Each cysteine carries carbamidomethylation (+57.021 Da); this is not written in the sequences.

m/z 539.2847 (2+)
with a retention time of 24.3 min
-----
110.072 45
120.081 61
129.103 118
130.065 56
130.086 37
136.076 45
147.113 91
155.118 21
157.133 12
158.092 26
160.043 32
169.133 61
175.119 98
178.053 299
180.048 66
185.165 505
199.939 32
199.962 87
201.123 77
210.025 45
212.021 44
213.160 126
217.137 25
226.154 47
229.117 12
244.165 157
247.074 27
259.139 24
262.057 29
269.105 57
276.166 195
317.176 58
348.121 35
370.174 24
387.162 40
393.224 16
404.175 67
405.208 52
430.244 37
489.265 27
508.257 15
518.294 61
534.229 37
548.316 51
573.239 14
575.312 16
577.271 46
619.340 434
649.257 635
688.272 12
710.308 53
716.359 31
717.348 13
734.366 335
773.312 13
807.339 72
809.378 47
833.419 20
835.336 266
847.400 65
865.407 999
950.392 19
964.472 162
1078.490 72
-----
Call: LVMDTIETR
Estimated confidence: high, 99%
Other possibilities: none in contention
Mods: none
Formula: C45H80N12O16S
Calculated monoisotopic mass: 1076.5536 Da
Precursor mass error: +1.2 ppm
Backbone bonds with an ion: 8 of 8
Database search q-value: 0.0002
Protein: Cytochrome P450 9e2 (410492, A0A7M7GTV9)
Species: Apis mellifera
Neutral mass: 1076.555 Da
Marked peaks:
y7	865.41
a2	185.17
y5	619.34
y6	734.37
y2	276.17
y8	964.47
b2	213.16
y1	175.12
y7-H2O	847.40
y4	518.29
y3	405.21
internal-MDT	348.12
y6-H2O	716.36
internal-MD	247.07
y1-NH3	158.09
y2-NH3	259.14
Likely also present: FDRDDWPK (2+), giving y1 147.11, y2 244.17, y3 430.24, b4 534.23, b5 649.26, b6 835.34

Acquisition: Species sampled: Apis mellifera. The study asks why honey bees selected for royal jelly production raise far more queens, focusing on sensory differences in nurse bees. Antennal proteomes of nurse bees from unselected Italian bees and royal jelly bees (3 colonies each) were compared by label-free quantification. Digestion of the proteins employed trypsin. The instrument in this experiment was Q Exactive.